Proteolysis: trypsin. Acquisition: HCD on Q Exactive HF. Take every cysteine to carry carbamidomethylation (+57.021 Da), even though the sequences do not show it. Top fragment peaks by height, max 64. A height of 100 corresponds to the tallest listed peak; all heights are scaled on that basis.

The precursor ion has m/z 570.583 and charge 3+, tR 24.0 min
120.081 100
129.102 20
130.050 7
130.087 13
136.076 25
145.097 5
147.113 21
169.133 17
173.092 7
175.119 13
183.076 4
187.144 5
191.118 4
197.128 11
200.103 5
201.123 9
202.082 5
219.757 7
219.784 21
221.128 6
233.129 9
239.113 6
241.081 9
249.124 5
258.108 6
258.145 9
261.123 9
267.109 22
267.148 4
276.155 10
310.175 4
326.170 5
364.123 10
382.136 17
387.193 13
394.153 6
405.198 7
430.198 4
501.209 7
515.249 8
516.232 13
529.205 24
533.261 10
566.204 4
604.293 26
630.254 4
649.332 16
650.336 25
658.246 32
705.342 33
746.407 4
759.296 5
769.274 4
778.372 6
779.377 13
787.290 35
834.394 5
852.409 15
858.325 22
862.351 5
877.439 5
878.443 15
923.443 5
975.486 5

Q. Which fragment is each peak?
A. {"y1": 147.113, "y2": 276.155, "y3": 405.198, "y4": 533.261, "y5": 604.293, "y6": 705.342, "y7": 852.409, "y8": 923.443, "b2": 267.109, "b3": 382.136, "b4": 529.205, "b5": 658.246, "b6": 787.290, "b6^2": 394.153, "b7": 858.325, "y1-H2O": 129.102, "y1-NH3": 130.087, "y2-H2O": 258.145, "y4-H2O": 515.249, "y4-NH3": 516.232, "y7-H2O": 834.394, "b3-H2O": 364.123, "b6-H2O": 769.274, "a2": 239.113, "a4": 501.209, "a5": 630.254, "a6": 759.296, "int. TA-CO": 145.097, "int. TA": 173.092, "int. AQ": 200.103, "int. FT-CO": 221.128, "int. FT": 249.124, "int. QE": 258.108, "imm. F": 120.081}

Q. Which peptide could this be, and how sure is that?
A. HEDFEEAFTAQEEK 0.99

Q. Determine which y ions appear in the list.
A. y1, y2, y3, y4, y5, y6, y7 and y8.

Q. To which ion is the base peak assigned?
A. m/z 120.081: imm. F, the immonium ion of phenylalanine.

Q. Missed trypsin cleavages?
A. None were missed.

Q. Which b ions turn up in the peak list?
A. b2, b3, b4, b5, b6 and b7.